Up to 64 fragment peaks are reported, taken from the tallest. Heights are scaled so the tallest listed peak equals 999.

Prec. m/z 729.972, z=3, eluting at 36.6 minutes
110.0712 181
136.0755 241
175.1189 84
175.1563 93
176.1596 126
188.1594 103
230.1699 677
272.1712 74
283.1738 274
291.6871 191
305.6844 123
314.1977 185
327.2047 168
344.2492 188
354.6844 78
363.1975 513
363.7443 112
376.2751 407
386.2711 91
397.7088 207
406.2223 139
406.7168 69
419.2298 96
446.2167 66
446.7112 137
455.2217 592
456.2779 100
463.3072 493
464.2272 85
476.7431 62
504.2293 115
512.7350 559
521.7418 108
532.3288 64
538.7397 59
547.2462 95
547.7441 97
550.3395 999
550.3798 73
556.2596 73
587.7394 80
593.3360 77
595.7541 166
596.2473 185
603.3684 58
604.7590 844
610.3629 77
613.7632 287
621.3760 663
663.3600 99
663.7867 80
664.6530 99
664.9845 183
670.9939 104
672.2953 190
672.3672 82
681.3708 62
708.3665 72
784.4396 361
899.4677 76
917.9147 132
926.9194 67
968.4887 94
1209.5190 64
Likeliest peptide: (+229.16)-RSHDS(+79.97)DDS(+79.97)DYASSK(+229.16) 0.95
Calculated monoisotopic mass: 2186.8924 Da
Protein's organism: Homo sapiens
Neutral mass: 2186.894 Da
Stretches of unproven order: S2-H3, S5-S8
Ions assigned: {"376.2751": "y1", "463.3072": "y2", "550.3395": "y3", "621.3760": "y4", "784.4396": "y5", "899.4677": "y6", "386.2711": "b1", "610.3629": "b3", "305.6844": "b3^2", "363.1975": "b4^2", "532.3288": "y3-H2O", "603.3684": "y4-H2O", "968.4887": "y7-H3PO4", "456.2779": "b2-NH3", "593.3360": "b3-NH3", "708.3665": "b4-NH3", "354.6844": "b4-NH3^2", "397.7088": "b5-H3PO4^2", "455.2217": "b6-H3PO4^2", "512.7350": "b7-H3PO4^2", "110.0712": "immonium H", "136.0755": "immonium Y", "230.1699": "intact tag"}

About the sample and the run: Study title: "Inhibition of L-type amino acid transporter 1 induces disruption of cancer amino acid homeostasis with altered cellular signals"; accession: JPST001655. In terms of species, the sample is from Homo sapiens. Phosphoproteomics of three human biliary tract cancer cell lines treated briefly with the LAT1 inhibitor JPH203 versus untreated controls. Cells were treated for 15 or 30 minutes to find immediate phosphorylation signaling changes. Experimental condition: material: biliary tract cancer cells; strain: KKU-100; time: 30 min; extract: Fe(III)-IMAC phosphopeptide enrichment. The proteins underwent trypsin digestion. The experiment used Q Exactive as its mass spectrometer.